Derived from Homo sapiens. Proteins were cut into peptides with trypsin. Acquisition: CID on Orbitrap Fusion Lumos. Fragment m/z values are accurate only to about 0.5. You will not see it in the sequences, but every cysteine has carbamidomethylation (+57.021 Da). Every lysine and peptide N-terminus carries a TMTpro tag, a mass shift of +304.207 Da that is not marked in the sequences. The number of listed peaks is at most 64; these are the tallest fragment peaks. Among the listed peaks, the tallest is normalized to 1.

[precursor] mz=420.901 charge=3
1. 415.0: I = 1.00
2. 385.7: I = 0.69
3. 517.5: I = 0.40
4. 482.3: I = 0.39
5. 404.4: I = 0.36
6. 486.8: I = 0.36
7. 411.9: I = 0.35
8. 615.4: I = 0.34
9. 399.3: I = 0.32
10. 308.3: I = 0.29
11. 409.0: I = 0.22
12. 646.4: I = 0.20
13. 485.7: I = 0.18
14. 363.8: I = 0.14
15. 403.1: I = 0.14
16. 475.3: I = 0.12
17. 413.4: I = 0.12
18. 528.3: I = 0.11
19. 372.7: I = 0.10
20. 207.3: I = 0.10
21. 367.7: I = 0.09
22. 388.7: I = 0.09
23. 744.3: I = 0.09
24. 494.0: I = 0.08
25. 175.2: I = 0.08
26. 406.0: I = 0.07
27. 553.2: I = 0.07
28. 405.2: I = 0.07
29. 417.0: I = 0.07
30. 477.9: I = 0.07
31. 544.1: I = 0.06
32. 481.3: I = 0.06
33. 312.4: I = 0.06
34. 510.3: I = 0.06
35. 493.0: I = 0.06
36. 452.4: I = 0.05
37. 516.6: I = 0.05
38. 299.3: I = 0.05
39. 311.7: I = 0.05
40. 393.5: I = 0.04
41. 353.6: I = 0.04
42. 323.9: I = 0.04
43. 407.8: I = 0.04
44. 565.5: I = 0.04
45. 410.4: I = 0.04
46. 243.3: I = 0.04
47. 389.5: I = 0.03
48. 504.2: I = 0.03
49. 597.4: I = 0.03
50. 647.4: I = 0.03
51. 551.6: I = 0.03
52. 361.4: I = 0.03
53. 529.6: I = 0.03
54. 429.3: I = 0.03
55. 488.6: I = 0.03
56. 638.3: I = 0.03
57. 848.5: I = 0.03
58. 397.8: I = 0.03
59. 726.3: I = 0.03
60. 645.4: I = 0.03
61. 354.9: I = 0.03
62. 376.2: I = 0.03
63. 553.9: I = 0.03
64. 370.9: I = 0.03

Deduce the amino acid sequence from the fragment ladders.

Precursor: m/z 420.901; charge: 3+; neutral mass: 1259.681 Da.

Reading from the C-terminal end, the y series starts at water plus a proton (19.018):
y1 175.2: +156.2 = R
y2 312.4: +137.2 = H
y3 413.4: +101.0 = T
y4 528.3: +114.9 = D
y5 615.4: +87.1 = S
y6 744.3: +128.9 = E
Final y -> MH+: 516.4 = a gap consistent with D + P, or L/I + V, after taking off the terminal +304.21

b ions: N-terminus first, starting mass one proton (1.007):
b1 404.4: +403.4 = V with the terminal +304.21
b2 517.5: +113.1 = L/I
b3 646.4: +128.9 = E

Assigned peptide VIESDTHR, theoretical mass 1259.679 Da. Note that the steps do not separate L from I.

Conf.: 0.99
Fragment annotation:
- 175.2: y1
- 207.3: y3++
- 308.3: y5++
- 312.4: y2
- 363.8: y6-H2O++
- 367.7: b4++
- 372.7: y6++
- 404.4: b1
- 413.4: y3
- 415.0: precursor-H2O+++
- 429.3: y7++
- 475.3: b6++
- 517.5: b2
- 528.3: y4
- 544.1: b7++
- 597.4: y5-H2O
- 615.4: y5
- 646.4: b3
- 647.4: b3 13C
- 744.3: y6